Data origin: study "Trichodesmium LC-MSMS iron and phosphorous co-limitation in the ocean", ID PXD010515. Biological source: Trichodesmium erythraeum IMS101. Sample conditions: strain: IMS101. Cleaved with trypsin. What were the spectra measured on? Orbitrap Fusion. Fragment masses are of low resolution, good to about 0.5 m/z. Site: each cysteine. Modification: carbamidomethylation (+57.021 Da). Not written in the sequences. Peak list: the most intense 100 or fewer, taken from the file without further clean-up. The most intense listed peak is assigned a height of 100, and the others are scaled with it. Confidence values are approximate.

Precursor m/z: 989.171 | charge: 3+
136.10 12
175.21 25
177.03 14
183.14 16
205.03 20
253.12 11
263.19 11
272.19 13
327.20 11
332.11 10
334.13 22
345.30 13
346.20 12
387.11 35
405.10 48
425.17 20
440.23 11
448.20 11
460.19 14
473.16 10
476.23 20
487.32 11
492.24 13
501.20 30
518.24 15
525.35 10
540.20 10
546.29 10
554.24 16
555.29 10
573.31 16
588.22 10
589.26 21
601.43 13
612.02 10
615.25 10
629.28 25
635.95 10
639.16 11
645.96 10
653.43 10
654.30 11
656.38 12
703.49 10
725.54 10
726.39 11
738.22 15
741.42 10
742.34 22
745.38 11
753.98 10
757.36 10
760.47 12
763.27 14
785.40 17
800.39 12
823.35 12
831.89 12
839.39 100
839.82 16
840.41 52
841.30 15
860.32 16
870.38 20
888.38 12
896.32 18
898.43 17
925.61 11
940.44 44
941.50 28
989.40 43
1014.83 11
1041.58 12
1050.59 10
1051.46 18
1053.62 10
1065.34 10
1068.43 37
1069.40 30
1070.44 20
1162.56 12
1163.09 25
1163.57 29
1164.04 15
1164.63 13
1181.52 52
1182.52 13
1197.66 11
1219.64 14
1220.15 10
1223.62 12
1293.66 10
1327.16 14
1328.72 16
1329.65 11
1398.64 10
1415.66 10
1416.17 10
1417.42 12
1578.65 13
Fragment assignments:
| m/z | ion |
|---|---|
| 175.21 | y1 |
| 387.11 | y3 |
| 501.20 | y4 |
| 629.28 | y5 |
| 742.34 | y6 |
| 839.39 | y7 |
| 940.44 | y8 |
| 1068.43 | y9 |
| 1181.52 | y10 |
| 1328.72 | y11 |
| 1415.66 | y12 |
| 1578.65 | y13 |
| 205.03 | b2 |
| 334.13 | b3 |
| 405.10 | b4 |
| 518.24 | b5 |
| 589.26 | b6 |
| 1051.46 | y9-NH3 |
| 1163.57 | y10-H2O |
| 1398.64 | y12-NH3 |
| 177.03 | a2 |
| 136.10 | Y immonium |
| 941.50 | y8 isotope |
| 1069.40 | y9 isotope |
| 1182.52 | y10 isotope |
| 1329.65 | y11 isotope |
Match: GFEAIALDTDAGILYSFIQTPLQNPDR, probability 0.99
Share of listed intensity explained: 41%
Cleavages seen: 17 of 26
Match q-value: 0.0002
Source protein: Hemolysin-type calcium-binding region (Tery_3467, Q10YW6)
Precursor neutral mass: 2964.491 Da